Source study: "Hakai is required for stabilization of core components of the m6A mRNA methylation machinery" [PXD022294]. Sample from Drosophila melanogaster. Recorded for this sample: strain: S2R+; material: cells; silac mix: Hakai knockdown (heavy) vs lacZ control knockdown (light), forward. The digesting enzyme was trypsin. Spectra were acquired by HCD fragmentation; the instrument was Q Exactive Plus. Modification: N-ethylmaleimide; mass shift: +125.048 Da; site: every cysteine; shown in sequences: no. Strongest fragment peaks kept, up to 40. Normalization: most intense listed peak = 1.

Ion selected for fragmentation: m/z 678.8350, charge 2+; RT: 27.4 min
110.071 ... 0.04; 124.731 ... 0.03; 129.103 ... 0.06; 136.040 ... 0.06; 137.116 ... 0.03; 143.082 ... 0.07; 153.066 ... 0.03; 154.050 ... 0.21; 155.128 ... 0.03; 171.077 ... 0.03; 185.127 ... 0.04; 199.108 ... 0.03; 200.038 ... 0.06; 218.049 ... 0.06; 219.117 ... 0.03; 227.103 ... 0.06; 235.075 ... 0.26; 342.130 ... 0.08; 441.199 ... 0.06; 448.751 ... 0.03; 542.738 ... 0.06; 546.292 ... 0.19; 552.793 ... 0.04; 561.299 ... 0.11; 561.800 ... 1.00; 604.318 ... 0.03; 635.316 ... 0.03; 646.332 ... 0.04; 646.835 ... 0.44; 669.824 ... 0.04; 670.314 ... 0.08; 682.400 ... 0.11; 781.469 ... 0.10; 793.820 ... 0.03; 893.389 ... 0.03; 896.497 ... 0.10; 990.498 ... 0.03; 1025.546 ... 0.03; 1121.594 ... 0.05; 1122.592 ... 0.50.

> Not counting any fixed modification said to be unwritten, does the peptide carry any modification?
Yes. Reportable: oxidation on M2, a heavy SILAC label on K7 and a heavy SILAC label on R11.

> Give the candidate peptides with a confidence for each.
SM(+15.99)PEDVK(+8.01)PYTR(+10.01)
Confidence in the match: 0.99

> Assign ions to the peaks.
y1 = 185.127 | y4 = 546.292 | y5 = 682.400 | y6 = 781.469 | y7 = 896.497 | y7 2+ = 448.751 | y8 = 1025.546 | y9 = 1122.592 | y9 2+ = 561.800 | y10 2+ = 635.316 | b2 = 235.075 | y9-H2O 2+ = 552.793 | b2-CH4SO = 171.077 | p-CH4SO 2+ = 646.835 | p-H2O 2+ = 669.824 | p-NH3 2+ = 670.314 | int. PE-CO = 199.108 | int. PE = 227.103 | int. PED = 342.130 | int. PEDV = 441.199

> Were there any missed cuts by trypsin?
None.